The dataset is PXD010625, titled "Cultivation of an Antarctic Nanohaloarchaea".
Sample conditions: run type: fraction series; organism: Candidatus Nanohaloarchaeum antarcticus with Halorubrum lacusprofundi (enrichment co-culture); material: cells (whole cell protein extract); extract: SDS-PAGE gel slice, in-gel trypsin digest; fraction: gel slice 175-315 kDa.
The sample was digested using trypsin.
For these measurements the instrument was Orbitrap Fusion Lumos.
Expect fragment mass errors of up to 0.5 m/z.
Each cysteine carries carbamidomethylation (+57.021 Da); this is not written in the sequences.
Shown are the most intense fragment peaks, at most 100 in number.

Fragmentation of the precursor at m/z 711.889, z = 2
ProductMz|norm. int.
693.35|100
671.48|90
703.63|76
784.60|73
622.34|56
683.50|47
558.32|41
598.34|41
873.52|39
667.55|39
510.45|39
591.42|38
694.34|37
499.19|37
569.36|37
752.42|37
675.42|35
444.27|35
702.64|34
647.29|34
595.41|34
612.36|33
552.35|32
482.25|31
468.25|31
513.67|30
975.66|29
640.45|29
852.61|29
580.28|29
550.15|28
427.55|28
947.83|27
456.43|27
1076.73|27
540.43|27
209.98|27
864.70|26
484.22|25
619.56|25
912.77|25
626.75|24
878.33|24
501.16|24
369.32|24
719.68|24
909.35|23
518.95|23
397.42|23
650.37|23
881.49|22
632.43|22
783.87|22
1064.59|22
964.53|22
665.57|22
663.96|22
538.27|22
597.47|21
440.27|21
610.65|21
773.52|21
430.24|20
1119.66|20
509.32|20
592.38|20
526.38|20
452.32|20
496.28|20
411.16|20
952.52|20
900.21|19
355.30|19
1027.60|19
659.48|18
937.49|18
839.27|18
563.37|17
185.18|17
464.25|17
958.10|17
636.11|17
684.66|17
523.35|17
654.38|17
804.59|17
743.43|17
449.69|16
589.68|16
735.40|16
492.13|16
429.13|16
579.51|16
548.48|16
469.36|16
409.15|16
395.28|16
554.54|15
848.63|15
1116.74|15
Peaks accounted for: y4 = 444.27, y5 = 558.32, y10++ = 563.37, b6-NH3 = 622.34, y6-NH3 = 654.38, y6 = 671.48, precursor-H2O++ = 702.64, b7-NH3 = 735.40, b7 = 752.42, y7 = 784.60
Hits:
- [-17.0265]-QGEVNKLINATPR (prob. 98%)
PTMs: cyclisation to pyroglutamate on the N-terminus | Molecular formula: C61H103N19O20 | Calculated mass: 1421.7627 Da | Matched intensity: 15% | Backbone bonds with an ion: 5 of 12 | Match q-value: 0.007